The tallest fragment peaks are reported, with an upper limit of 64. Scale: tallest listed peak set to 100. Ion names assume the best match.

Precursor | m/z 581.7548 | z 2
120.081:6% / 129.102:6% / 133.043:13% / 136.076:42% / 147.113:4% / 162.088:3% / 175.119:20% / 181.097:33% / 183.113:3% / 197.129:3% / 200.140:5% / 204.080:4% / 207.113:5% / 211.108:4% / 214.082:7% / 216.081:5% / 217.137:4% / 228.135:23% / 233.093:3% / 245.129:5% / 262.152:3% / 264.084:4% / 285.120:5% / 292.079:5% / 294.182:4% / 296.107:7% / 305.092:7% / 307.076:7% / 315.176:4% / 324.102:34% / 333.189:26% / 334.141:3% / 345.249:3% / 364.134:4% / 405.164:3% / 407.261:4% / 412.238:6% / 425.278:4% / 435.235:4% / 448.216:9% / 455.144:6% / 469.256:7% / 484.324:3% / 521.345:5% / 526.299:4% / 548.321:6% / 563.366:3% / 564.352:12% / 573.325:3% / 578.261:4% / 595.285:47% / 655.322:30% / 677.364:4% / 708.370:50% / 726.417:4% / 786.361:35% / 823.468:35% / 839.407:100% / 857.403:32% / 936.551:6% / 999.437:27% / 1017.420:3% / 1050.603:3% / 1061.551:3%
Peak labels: 120.081 (imm. F) | 133.043 (imm. C(cam)) | 136.076 (imm. Y) | 175.119 (y1) | 262.152 (y2) | 264.084 (internal C(cam)M-CO) | 292.079 (internal C(cam)M) | 296.107 (a2) | 315.176 (y3-H2O) | 324.102 (b2) | 333.189 (y3) | 334.141 (internal FDA) | 405.164 (internal C(cam)MI) | 448.216 (y4) | 455.144 (b3) | 578.261 (y5-NH3) | 595.285 (y5) | 708.370 (y6) | 839.407 (y7) | 999.437 (y8)
Ranking:
1. YC(cam)MIFDASR (confidence 99%)
PTMs: carbamidomethylation on C2; Molecular formula: C50H75N13O15S2; Monoisotopic mass: 1161.4947 Da; Precursor mass error: +0.3 ppm; Intensity explained: 53%; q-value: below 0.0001
Probable second peptide in the scan: LNLPSLHLEK, 2+, precursor 582.34. Ions: 147.113 (y1) | 228.135 (b2) | 526.299 (y4) | 726.417 (y6) | 823.468 (y7) | 936.551 (y8) | 1050.603 (y9)

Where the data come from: Conditions of this sample: organism: Cuerna striata; material: spermatostyles (pooled from several males); extract: SDS-PAGE gel slice, in-gel tryptic digest; fraction: gel slice 2. The peptides result from digestion with trypsin. Measurements were performed with Orbitrap Fusion Lumos as the instrument.